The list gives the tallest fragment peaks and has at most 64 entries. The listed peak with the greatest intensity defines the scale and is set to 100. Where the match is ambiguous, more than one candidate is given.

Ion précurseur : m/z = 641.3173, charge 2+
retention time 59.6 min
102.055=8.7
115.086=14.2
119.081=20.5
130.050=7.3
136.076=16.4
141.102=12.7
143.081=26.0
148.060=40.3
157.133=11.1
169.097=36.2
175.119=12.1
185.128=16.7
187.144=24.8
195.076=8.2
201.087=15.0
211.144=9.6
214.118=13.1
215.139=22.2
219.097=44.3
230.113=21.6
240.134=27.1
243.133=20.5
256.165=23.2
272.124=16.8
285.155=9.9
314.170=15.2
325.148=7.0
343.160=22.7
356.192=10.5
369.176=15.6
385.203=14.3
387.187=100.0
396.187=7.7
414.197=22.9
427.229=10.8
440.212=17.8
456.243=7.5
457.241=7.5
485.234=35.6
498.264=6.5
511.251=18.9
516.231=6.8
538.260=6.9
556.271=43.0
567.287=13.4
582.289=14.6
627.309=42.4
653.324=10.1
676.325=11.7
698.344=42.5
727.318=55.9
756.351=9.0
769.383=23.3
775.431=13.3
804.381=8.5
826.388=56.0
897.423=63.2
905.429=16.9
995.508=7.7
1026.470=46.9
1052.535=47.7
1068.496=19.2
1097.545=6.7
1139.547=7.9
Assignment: AALEAVC(+57.02)YQTR
Match confidence: 99%
Close rivals: nothing close
PTMs: carbamidomethylation on C7
Elemental formula: C54H88N16O18S
Monoisotopic mass: 1280.6183 Da
Share of listed intensity explained: 29%
Measured neutral mass: 1280.620 Da
Stretches of unproven order: Y8-T10
Annotated peaks: y1 +R 175.119, y4 +YQT 567.287, y5 +C(+57.02) 727.318, y6 +V 826.388, y7 +A 897.423, y8 +E 1026.470, y9 +L 1139.547, b2 +AA 143.081, b3 +L 256.165, b4 +E 385.203, b5 +A 456.243, y7-H2O^2 440.212, a2 115.086, ALE internal 314.170, E immonium 102.055, Y immonium 136.076

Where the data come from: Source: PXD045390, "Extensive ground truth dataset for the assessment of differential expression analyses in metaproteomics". FASP (pure cultures, matrix 1) or S-Trap (matrices 2, 3) lysis and tryptic digestion, C18 desalting; peptides mixed at defined ratios; 1 µg on 75 cm C18 nanoLC, 140 min gradient, Orbitrap Exploris 480 DDA top15. Digestion protease: trypsin. Spectra were recorded on Orbitrap Exploris 480 using HCD fragmentation.